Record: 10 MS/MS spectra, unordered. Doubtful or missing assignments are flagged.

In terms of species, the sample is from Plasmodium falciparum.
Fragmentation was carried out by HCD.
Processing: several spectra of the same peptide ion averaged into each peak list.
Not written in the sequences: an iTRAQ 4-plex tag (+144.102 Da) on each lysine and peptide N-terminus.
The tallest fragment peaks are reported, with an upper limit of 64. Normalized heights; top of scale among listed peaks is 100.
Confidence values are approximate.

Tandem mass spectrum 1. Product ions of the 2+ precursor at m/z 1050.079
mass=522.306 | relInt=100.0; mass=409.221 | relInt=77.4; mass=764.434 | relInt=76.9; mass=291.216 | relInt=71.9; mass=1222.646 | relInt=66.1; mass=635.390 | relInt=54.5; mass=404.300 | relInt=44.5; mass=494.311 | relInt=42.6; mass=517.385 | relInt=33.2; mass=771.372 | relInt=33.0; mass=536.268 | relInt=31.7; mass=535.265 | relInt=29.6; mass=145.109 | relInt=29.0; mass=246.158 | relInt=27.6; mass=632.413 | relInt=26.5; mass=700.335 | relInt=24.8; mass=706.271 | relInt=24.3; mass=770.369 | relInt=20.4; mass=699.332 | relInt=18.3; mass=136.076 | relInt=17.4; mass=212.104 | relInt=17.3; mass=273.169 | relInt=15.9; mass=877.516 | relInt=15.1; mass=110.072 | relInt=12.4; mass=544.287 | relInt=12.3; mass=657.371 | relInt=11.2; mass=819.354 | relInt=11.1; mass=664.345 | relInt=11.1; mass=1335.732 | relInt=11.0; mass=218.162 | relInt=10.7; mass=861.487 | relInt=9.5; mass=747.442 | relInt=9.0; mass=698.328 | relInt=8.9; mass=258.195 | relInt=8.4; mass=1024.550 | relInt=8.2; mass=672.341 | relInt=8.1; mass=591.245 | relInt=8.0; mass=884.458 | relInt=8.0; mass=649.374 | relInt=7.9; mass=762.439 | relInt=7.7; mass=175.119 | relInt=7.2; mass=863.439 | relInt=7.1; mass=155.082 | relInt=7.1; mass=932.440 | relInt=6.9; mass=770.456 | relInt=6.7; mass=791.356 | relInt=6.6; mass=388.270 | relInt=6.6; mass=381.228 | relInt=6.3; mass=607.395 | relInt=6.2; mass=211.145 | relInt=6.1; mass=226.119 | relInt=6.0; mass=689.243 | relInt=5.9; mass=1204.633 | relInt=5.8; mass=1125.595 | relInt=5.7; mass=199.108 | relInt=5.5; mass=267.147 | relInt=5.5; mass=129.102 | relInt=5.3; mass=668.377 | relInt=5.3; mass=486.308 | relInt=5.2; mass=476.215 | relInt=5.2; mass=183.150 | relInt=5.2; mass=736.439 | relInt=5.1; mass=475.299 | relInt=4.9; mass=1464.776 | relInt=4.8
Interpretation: TYILELPTYNDDIIK
Match probability: 99%
Calculated monoisotopic mass: 2098.1442 Da | Explained intensity: 68%
Fragment annotation: [(136.076, "Y immonium"), (145.109, "whole tag"), (183.150, "internal LP-CO"), (199.108, "internal PT"), (211.145, "internal LP"), (218.162, "a1"), (246.158, "b1"), (291.216, "y1"), (381.228, "a2"), (404.300, "y2"), (409.221, "b2"), (476.215, "internal PTYN"), (494.311, "a3"), (517.385, "y3"), (522.306, "b3"), (591.245, "internal PTYND"), (607.395, "a4"), (632.413, "y4"), (635.390, "b4"), (668.377, "y10^2+"), (706.271, "internal PTYNDD"), (736.439, "a5"), (747.442, "y5"), (764.434, "b5"), (861.487, "y6"), (877.516, "b6"), (1024.550, "y7"), (1125.595, "y8"), (1204.633, "y9-H2O"), (1222.646, "y9"), (1335.732, "y10"), (1464.776, "y11")]

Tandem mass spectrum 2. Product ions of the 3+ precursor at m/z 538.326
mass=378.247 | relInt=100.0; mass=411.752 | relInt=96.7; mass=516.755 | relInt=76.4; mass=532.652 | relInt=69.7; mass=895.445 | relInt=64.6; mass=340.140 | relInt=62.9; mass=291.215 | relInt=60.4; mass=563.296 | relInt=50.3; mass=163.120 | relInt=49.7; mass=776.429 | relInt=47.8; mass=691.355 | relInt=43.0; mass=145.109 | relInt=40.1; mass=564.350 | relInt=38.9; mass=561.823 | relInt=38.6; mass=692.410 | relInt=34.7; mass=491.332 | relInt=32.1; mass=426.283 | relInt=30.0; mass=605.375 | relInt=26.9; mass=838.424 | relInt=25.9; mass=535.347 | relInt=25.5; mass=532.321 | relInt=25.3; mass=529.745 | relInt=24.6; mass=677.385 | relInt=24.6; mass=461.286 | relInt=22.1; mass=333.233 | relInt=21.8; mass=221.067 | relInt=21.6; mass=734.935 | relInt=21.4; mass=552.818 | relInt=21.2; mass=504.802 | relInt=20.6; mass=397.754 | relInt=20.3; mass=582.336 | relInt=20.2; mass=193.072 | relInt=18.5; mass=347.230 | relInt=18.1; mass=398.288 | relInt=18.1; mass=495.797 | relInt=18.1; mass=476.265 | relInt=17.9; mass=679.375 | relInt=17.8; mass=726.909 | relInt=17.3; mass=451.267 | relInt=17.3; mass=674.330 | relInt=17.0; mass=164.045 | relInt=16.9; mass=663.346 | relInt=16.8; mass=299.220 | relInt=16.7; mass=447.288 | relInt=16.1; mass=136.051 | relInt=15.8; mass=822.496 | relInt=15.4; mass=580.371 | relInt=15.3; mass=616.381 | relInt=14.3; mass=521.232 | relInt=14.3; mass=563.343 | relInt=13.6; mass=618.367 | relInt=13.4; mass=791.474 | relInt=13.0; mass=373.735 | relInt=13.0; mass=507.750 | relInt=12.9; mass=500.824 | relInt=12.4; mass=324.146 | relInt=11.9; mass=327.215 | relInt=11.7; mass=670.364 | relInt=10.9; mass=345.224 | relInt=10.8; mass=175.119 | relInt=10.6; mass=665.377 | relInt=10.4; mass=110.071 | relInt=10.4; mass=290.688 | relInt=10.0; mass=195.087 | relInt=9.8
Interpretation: YKIEVSNLSK
Match probability: 99%
Calculated monoisotopic mass: 1611.9561 Da | Explained intensity: 41%
Fragment annotation: [(145.109, "whole tag"), (290.688, "b2^2+"), (291.215, "y1"), (347.230, "b3^2+"), (378.247, "y2"), (411.752, "b4^2+"), (461.286, "b5^2+"), (491.332, "y3"), (495.797, "b6-H2O^2+"), (504.802, "b6^2+"), (532.321, "parent-H2O^3+"), (532.652, "parent-NH3^3+"), (552.818, "b7-H2O^2+"), (561.823, "b7^2+"), (563.343, "b2-NH3"), (580.371, "b2"), (605.375, "y4"), (618.367, "b8^2+"), (692.410, "y5"), (791.474, "y6"), (822.496, "b4")]

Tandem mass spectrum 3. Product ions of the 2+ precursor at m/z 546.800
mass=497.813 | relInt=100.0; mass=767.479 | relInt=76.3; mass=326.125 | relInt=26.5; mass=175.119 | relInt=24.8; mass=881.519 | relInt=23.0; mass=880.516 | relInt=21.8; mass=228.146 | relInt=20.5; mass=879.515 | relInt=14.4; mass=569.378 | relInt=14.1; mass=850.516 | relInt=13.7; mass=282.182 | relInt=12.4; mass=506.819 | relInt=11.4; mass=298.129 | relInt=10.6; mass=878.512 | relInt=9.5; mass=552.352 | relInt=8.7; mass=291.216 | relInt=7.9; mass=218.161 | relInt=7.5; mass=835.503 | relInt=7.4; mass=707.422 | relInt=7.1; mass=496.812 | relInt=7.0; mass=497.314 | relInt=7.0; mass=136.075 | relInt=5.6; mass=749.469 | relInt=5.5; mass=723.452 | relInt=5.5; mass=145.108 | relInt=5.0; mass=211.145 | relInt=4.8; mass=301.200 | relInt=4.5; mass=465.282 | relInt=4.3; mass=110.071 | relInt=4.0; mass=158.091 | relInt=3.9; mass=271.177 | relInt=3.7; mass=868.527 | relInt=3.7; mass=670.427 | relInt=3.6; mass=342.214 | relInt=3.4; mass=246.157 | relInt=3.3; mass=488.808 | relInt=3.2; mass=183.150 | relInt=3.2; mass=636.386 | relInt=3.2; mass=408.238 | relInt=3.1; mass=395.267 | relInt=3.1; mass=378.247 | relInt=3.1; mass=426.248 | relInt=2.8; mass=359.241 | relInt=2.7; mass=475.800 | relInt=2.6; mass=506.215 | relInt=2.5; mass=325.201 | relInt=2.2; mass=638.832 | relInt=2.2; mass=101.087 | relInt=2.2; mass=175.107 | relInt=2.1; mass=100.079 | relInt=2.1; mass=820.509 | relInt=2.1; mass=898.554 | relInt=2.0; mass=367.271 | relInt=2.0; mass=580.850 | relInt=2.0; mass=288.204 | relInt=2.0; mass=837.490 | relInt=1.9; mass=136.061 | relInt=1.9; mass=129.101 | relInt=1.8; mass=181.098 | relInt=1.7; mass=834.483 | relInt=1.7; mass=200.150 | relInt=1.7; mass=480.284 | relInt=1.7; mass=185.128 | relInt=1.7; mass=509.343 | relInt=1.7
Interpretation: T[Phospho]PTPLALR
Match probability: 99%
Calculated monoisotopic mass: 1091.5862 Da | Explained intensity: 60%
Fragment annotation: [(145.108, "whole tag"), (158.091, "y1-NH3"), (175.119, "y1"), (183.150, "internal PL-CO"), (185.128, "internal LA"), (211.145, "internal PL"), (271.177, "y2-NH3"), (282.182, "internal PLA"), (288.204, "y2"), (298.129, "a1"), (325.201, "b2-H3PO4"), (326.125, "b1"), (342.214, "y3-NH3"), (359.241, "y3"), (395.267, "internal PLAL"), (426.248, "b3-H3PO4"), (480.284, "internal PTPLA"), (497.813, "parent-H3PO4^2+"), (506.215, "b3-H2O"), (552.352, "y5-NH3"), (569.378, "y5"), (636.386, "b5-H3PO4"), (670.427, "y6"), (707.422, "b6-H3PO4"), (749.469, "y7-H2O"), (767.479, "y7"), (820.509, "b7-H3PO4")]

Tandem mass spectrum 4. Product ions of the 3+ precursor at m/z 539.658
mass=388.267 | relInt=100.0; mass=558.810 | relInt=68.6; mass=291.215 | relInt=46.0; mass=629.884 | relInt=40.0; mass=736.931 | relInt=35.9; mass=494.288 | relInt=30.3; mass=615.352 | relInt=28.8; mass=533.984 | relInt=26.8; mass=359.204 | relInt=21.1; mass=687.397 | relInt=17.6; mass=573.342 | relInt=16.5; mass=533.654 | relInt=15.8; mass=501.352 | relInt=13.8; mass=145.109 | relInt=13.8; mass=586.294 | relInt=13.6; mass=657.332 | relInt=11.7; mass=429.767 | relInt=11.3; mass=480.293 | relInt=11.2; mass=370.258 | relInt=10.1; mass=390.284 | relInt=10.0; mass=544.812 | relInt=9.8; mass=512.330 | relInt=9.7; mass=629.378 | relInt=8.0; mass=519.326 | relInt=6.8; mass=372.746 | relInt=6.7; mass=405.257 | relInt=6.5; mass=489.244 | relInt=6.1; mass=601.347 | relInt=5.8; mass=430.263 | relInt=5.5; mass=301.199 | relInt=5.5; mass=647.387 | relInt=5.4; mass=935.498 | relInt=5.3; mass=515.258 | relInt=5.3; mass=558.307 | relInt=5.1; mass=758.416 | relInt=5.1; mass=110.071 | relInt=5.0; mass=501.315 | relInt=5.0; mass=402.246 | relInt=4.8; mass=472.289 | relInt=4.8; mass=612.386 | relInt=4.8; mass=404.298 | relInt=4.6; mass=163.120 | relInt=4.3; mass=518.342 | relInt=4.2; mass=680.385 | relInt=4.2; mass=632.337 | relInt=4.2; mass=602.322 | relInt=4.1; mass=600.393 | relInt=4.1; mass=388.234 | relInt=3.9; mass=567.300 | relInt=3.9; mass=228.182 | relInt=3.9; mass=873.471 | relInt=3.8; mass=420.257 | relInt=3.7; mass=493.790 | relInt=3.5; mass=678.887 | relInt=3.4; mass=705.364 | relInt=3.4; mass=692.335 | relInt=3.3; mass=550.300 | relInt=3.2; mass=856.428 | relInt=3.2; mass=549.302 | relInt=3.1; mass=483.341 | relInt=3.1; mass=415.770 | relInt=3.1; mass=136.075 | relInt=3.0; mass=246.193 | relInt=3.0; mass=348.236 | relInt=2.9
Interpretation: VDIKNEELPK
Match probability: 99%
Calculated monoisotopic mass: 1615.9510 Da | Explained intensity: 68%
Fragment annotation: [(145.109, "whole tag"), (291.215, "y1"), (359.204, "b2"), (370.258, "y2-H2O"), (372.746, "b4^2+"), (388.267, "y2"), (420.257, "y8^3+"), (429.767, "b5^2+"), (430.263, "b5^2+ iso1"), (472.289, "b3"), (483.341, "y3-H2O"), (494.288, "b6^2+"), (501.315, "internal DIK"), (501.352, "y3"), (533.654, "parent-H2O^3+"), (533.984, "parent-NH3^3+"), (550.300, "b7-NH3^2+"), (558.810, "b7^2+"), (573.342, "y7^2+"), (612.386, "y4-H2O"), (615.352, "b8^2+"), (629.378, "internal IKNE"), (629.884, "y8^2+"), (678.887, "y9-NH3^2+"), (687.397, "y9^2+"), (873.471, "y6")]

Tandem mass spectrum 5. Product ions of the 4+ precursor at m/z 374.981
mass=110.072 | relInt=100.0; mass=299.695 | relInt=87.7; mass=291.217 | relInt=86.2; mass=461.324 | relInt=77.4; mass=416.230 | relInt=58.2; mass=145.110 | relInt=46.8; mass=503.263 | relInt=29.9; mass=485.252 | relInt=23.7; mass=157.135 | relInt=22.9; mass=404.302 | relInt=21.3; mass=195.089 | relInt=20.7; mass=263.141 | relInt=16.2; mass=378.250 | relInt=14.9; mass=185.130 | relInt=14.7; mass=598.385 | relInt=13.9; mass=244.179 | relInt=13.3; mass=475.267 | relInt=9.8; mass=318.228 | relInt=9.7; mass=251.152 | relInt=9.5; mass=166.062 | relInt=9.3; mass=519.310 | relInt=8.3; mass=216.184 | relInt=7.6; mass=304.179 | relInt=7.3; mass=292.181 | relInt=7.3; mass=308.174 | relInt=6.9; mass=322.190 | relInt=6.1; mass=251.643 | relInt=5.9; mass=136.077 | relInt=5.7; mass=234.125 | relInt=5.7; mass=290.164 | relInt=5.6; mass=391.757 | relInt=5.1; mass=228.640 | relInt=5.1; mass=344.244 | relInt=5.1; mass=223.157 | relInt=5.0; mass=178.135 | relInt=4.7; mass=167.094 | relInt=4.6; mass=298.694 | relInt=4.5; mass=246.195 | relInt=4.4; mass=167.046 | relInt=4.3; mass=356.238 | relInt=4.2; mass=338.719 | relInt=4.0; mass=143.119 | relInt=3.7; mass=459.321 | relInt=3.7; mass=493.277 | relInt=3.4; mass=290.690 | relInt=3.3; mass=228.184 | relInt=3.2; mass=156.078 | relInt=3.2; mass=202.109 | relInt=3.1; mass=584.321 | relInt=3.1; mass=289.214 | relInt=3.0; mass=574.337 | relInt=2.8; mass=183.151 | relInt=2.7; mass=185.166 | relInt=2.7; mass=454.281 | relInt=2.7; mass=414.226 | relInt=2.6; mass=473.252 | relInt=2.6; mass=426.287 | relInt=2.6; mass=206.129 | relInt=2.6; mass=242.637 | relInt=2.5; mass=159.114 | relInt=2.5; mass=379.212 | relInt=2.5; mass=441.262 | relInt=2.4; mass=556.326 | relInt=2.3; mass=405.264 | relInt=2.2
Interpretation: VGDSVIAIHGIK
Match probability: 99%
Calculated monoisotopic mass: 1495.8966 Da | Explained intensity: 78%
Fragment annotation: [(110.072, "H immonium"), (145.110, "whole tag"), (157.135, "internal IA-CO"), (167.094, "internal HG-CO"), (185.130, "internal IA"), (195.089, "internal HG"), (216.184, "a1"), (223.157, "internal IH-CO"), (244.179, "b1"), (251.152, "internal IH"), (291.217, "y1"), (299.695, "y4^2+"), (308.174, "internal IHG"), (322.190, "internal AIH"), (356.238, "y5^2+"), (379.212, "internal AIHG"), (391.757, "y6^2+"), (404.302, "y2"), (416.230, "b3"), (461.324, "y3"), (475.267, "a4"), (485.252, "b4-H2O"), (503.263, "b4"), (584.321, "b5-H2O"), (598.385, "y4")]

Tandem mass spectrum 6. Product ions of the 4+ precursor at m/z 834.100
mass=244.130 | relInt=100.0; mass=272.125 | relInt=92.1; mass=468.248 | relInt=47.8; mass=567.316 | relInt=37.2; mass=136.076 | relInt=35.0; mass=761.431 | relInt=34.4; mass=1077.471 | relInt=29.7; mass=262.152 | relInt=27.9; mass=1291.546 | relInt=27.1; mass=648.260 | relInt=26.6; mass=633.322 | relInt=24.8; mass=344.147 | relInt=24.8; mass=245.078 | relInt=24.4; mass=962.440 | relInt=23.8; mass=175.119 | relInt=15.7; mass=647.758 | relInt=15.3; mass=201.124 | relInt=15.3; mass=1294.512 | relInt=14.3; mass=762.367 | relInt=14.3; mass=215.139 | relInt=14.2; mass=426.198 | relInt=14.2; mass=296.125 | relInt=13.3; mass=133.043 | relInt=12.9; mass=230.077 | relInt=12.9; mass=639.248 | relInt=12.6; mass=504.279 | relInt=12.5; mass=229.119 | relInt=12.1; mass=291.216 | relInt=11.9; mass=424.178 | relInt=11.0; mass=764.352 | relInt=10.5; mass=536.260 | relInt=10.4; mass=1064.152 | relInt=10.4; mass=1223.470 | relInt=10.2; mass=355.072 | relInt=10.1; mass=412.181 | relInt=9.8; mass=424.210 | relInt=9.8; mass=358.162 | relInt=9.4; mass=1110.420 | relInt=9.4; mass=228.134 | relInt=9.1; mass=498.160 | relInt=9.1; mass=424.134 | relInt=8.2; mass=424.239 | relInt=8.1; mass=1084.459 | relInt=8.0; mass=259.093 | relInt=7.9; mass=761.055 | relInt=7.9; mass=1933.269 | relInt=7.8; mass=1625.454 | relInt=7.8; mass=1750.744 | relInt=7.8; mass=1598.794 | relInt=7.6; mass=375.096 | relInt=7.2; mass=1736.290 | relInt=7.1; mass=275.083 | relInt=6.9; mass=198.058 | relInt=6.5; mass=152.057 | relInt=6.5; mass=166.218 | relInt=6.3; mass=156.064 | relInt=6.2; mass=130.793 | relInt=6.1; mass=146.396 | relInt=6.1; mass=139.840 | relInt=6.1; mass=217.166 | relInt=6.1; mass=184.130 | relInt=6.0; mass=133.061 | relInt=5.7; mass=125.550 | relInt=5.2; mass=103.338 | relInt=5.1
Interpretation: YNNNNDDDNAIDIDEVMM[Oxidation]DEAEELESR
Match probability: 50%
Also possible: YNNNNDDDNAIDIDEVM[Oxidation]MDEAEELESR, probability 40%
The doubt is over which residue is modified.
Fragment annotation for the first candidate: [(136.076, "Y immonium"), (175.119, "y1"), (244.130, "y4-NH3^2+"), (262.152, "y2"), (344.147, "internal DID"), (358.162, "internal IDE"), (504.279, "y4"), (536.260, "b3"), (633.322, "y5"), (762.367, "y6"), (764.352, "b5"), (962.440, "y8"), (1077.471, "y9"), (1223.470, "b9"), (1291.546, "y11-CH4SO"), (1294.512, "b10"), (1750.744, "b14")]

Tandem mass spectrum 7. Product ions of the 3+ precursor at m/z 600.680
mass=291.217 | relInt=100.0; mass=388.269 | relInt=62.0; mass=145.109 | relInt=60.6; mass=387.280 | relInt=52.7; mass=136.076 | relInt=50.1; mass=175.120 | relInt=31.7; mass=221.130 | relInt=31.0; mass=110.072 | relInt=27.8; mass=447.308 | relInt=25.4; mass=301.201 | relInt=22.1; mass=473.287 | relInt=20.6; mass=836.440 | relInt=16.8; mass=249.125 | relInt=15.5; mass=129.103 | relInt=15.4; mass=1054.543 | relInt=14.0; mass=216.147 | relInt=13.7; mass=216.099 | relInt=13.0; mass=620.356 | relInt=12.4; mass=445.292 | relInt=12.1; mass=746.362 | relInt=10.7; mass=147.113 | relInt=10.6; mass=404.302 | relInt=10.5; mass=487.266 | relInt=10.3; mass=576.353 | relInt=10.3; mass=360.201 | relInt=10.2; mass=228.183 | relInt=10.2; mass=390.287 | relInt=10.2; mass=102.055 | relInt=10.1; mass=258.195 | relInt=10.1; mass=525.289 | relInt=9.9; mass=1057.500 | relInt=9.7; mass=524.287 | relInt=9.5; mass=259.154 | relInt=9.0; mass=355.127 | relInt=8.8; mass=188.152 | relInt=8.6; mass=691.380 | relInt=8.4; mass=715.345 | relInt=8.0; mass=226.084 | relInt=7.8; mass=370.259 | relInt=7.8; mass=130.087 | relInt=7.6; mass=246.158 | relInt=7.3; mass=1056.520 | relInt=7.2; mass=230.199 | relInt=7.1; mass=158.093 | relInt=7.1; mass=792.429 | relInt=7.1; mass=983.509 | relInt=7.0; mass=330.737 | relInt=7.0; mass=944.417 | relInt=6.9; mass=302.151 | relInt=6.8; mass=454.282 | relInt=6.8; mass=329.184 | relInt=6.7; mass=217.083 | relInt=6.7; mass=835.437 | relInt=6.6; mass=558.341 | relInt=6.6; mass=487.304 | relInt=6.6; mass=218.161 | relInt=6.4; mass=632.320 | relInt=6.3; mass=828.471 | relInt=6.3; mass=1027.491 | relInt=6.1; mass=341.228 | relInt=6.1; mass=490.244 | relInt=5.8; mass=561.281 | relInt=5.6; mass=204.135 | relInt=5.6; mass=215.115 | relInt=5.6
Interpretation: TNLFYEDIKPK
Match probability: 99%
Calculated monoisotopic mass: 1799.0195 Da | Explained intensity: 45% | Protein match: RNA-splicing ligase RtcB homolog (RTCB, Q8IIU6) | Position in protein: 130-140
Fragment annotation: [(102.055, "E immonium"), (136.076, "Y immonium"), (145.109, "whole tag"), (218.161, "a1"), (246.158, "b1"), (291.217, "y1"), (330.737, "y3^2+"), (360.201, "b2"), (370.259, "y2-H2O"), (387.280, "y4^2+"), (388.269, "y2"), (445.292, "a3"), (473.287, "b3"), (620.356, "b4"), (1027.491, "b7")]

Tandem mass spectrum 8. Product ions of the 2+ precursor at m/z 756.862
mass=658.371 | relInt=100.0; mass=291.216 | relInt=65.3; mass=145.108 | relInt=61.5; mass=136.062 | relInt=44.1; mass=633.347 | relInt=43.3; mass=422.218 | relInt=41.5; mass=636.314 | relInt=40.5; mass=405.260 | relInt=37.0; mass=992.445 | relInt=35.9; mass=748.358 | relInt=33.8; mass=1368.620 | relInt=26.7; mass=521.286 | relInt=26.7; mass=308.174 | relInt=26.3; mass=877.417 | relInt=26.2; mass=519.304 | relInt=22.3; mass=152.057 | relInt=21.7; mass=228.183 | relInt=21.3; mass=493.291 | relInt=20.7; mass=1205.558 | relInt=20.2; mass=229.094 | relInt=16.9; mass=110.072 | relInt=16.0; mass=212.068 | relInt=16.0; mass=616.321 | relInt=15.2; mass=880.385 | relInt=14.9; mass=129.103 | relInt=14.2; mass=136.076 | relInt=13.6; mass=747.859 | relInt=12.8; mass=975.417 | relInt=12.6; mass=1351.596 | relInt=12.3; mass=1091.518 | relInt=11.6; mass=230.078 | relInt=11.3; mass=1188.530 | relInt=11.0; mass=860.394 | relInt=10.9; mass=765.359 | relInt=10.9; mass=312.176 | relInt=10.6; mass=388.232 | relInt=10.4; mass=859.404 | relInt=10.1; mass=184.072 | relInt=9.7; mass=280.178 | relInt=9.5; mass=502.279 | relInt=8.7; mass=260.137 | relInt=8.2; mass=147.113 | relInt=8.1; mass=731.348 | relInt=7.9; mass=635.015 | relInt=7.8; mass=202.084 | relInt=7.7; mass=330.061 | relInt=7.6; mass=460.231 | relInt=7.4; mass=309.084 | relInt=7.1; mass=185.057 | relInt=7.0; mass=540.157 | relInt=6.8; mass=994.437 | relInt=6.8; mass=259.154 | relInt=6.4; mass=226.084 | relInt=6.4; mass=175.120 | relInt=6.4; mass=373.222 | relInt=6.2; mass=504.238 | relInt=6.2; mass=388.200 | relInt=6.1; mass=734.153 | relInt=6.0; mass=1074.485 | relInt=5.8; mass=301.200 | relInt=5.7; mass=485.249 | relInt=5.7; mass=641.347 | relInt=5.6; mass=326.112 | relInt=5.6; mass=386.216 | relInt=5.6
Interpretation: YNVDEDNNNK
Match probability: 99%
Calculated monoisotopic mass: 1511.7096 Da | Explained intensity: 60%
Fragment annotation: [(136.076, "Y immonium"), (145.108, "whole tag"), (202.084, "internal DN-CO"), (229.094, "internal NN"), (230.078, "internal DN"), (280.178, "a1"), (291.216, "y1"), (308.174, "b1"), (388.232, "y2-NH3"), (405.260, "y2"), (422.218, "b2"), (493.291, "a3"), (502.279, "y3-NH3"), (519.304, "y3"), (521.286, "b3"), (616.321, "y4-NH3"), (633.347, "y4"), (636.314, "b4"), (731.348, "y5-NH3"), (747.859, "parent-H2O^2+"), (765.359, "b5"), (859.404, "y6-H2O"), (860.394, "y6-NH3"), (877.417, "y6"), (880.385, "b6"), (975.417, "y7-NH3"), (992.445, "y7"), (994.437, "b7"), (1074.485, "y8-NH3"), (1091.518, "y8"), (1188.530, "y9-NH3"), (1205.558, "y9")]

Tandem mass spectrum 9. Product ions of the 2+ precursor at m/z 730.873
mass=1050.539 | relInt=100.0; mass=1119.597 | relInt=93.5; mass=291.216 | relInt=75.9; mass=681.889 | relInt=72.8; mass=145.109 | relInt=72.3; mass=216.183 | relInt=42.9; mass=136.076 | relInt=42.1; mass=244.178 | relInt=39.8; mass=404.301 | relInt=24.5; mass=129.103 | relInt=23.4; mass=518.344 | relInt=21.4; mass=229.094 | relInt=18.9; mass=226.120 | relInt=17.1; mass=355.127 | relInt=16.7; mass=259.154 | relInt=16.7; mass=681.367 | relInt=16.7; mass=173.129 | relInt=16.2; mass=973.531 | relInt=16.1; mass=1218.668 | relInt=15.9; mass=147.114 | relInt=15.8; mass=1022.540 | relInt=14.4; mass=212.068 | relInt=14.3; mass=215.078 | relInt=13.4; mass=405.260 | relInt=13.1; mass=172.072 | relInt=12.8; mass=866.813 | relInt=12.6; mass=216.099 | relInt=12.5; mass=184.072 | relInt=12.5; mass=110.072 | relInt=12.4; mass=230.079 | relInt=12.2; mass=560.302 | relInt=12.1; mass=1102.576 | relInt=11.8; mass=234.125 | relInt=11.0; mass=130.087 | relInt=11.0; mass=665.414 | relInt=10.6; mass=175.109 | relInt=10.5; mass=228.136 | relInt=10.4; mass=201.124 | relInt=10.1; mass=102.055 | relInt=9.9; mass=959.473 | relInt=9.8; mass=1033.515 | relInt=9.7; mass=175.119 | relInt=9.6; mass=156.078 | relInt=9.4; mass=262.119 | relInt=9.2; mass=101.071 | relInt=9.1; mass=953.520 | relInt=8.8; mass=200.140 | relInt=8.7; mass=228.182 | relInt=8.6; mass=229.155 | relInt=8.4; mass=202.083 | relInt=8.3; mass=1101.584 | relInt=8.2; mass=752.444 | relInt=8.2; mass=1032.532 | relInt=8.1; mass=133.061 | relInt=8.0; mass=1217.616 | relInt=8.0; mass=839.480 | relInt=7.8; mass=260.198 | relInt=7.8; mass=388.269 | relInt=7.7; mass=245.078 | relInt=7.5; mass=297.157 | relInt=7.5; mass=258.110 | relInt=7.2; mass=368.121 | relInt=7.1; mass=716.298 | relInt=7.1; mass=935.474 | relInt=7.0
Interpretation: VPS[Phospho]NSSFNIK
Match probability: 95%
Calculated monoisotopic mass: 1459.7316 Da | Explained intensity: 43%
Fragment annotation: [(145.109, "whole tag"), (216.183, "a1"), (244.178, "b1"), (291.216, "y1"), (404.301, "y2"), (518.344, "y3"), (560.302, "y9-H3PO4^2+"), (665.414, "y4"), (681.889, "parent-H3PO4^2+"), (752.444, "y5"), (839.480, "y6"), (953.520, "y7"), (959.473, "b8-H3PO4"), (1022.540, "y8-H3PO4"), (1119.597, "y9-H3PO4")]

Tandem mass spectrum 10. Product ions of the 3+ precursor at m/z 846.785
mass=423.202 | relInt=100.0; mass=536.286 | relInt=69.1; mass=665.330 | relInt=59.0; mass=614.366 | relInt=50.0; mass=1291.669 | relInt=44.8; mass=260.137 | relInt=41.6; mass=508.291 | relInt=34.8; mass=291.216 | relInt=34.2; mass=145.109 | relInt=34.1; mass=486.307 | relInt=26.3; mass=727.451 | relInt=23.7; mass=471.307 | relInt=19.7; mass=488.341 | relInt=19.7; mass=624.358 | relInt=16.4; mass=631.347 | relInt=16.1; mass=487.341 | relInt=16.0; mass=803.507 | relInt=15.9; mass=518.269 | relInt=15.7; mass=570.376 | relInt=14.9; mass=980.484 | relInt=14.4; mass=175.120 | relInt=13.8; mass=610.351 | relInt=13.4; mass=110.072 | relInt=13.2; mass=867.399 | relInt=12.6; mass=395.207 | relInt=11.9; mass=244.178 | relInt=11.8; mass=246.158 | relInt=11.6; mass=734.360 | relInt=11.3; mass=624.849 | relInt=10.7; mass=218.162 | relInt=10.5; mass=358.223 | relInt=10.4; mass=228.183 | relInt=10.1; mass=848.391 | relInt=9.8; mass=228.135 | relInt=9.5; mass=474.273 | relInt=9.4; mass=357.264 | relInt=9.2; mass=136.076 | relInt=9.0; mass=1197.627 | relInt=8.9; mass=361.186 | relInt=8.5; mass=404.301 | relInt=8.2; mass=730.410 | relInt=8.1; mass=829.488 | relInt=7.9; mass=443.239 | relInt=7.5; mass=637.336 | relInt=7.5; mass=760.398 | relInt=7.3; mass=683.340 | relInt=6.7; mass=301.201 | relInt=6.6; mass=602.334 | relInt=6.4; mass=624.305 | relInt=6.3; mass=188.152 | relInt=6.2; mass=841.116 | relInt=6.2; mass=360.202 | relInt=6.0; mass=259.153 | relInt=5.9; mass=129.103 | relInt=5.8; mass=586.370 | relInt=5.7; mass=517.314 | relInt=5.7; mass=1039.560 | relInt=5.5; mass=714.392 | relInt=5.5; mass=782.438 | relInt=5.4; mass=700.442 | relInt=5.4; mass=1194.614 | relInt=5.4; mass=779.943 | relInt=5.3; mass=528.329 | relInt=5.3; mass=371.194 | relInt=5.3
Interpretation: TNTGIENTKPTIINESTFNR
Match probability: 99%
Calculated monoisotopic mass: 2537.3329 Da | Explained intensity: 27%
Fragment annotation: [(145.109, "whole tag"), (175.120, "y1"), (218.162, "a1"), (246.158, "b1"), (260.137, "y4-H2O^2+"), (360.202, "b2"), (443.239, "b3-H2O"), (471.307, "internal TKP"), (518.269, "b4"), (637.336, "y11-H2O^2+"), (714.392, "b11-H2O^2+"), (760.398, "b6"), (779.943, "b12^2+"), (782.438, "y12^2+"), (841.116, "parent-NH3^3+"), (867.399, "y7"), (980.484, "y8"), (1039.560, "y17^2+"), (1194.614, "y10"), (1291.669, "y11")]